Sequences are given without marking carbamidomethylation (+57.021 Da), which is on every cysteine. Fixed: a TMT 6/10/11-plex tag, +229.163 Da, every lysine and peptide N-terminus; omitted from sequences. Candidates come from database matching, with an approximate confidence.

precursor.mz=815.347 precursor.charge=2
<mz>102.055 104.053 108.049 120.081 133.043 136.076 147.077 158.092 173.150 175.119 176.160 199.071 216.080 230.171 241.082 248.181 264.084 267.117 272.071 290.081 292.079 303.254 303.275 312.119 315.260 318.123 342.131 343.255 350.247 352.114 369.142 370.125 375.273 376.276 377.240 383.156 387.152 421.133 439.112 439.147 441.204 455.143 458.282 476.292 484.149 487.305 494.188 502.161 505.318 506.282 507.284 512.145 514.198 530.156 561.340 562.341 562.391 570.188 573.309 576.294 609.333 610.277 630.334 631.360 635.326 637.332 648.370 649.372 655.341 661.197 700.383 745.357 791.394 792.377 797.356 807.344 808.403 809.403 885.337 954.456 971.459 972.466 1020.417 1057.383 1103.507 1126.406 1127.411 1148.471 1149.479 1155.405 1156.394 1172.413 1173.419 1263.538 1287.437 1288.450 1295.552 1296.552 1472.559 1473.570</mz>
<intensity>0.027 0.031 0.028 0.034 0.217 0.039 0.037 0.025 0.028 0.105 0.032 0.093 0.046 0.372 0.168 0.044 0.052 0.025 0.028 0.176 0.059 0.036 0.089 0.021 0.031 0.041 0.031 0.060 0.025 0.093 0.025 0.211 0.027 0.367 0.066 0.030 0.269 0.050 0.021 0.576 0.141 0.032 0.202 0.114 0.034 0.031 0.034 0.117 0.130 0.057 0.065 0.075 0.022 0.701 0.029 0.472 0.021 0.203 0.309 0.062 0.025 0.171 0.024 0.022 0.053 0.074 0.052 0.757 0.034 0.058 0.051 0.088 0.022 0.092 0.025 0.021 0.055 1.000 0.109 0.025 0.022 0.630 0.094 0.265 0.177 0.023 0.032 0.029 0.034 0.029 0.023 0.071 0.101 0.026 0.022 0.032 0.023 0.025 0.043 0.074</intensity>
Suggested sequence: LDN(deam)GDCDQFCR (99%)
Elemental formula: C62[13C]4H101N18[15N]O25S2
Monoisotopic mass: 1628.6762 Da
From protein: Coagulation factor X (F10, O88947)
Residues: 131-141
Measured neutral mass: 1628.679 Da
Residues the ladder does not order: C6-D7
Assigned peaks:
mz,ion
230.17,intact tag
573.31,b3
1057.38,y8
133.04,immonium C(cam)
458.28,b2
610.28,y4
885.34,y6
175.12,y1
1173.42,y9 M+1
1020.42,b7
745.36,b5
1172.41,y9
343.26,b1
318.12,y2-NH3
1149.48,b8 M+1
120.08,immonium F
1288.45,y10 M+1
315.26,a1
1148.47,b8
1296.55,b9 M+1
158.09,y1-NH3
630.33,b4
1295.55,b9
1287.44,y10

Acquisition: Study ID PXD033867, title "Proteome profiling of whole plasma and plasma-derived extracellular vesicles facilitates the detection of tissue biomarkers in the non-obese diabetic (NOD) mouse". Organism: Mus musculus. Plasma depleted of albumin, transferrin and IgG, TMT 10-plex labelled, peptides fractionated by HiRIEF (IPG 3-10), then LC-MS/MS on Q Exactive HF. Sample details: strain: NOD; fraction: HiRIEF fraction 01. Proteolytic enzyme: trypsin. Run on Q Exactive HF, fragmented with HCD.